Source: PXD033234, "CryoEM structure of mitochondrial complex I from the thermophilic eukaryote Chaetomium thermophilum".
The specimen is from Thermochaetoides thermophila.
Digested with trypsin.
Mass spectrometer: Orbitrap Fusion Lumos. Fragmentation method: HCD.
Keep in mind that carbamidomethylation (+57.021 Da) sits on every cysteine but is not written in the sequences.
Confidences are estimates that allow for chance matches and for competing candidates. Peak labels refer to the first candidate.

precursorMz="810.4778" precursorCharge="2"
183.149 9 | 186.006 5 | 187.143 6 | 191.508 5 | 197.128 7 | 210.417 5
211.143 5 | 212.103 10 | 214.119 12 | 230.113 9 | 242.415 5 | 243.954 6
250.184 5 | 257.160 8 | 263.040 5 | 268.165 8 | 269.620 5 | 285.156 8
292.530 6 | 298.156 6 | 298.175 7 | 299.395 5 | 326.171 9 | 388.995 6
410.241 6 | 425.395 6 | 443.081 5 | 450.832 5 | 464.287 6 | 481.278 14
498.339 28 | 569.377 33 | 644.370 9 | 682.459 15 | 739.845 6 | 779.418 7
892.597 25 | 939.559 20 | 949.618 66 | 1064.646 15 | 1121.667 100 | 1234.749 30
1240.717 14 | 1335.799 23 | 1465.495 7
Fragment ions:
498.34	y4
569.38	y5 +A
682.46	y6 +L
892.60	y8 +PL
949.62	y9 +G
1064.65	y10 +N(deam)
1121.67	y11 +G
1234.75	y12 +L
1335.80	y13 +T
214.12	b3 +GVG
285.16	b4 +A
481.28	b6-H2O
257.16	a4
183.15	internal PL-CO
211.14	internal PL
212.10	internal GAT-H2O
230.11	internal GAT
268.17	internal GPL
Candidate: GVGATLGN(deam)GPLLAPILR
Confidence: 0.99
Next best: none
PTMs: deamidation on N8
Formula: C73H126N20O21
Mass error: +0.3 ppm
Bonds covered: 10 of 16
Protein: Dolichyl-diphosphooligosaccharide--protein glycosyltransferase subunit WBP1 (CTHT_0008130, G0RZZ1)
Taxon: Chaetomium thermophilum
Order not shown by the fragments: G1-G3, P10-L11, P14-R17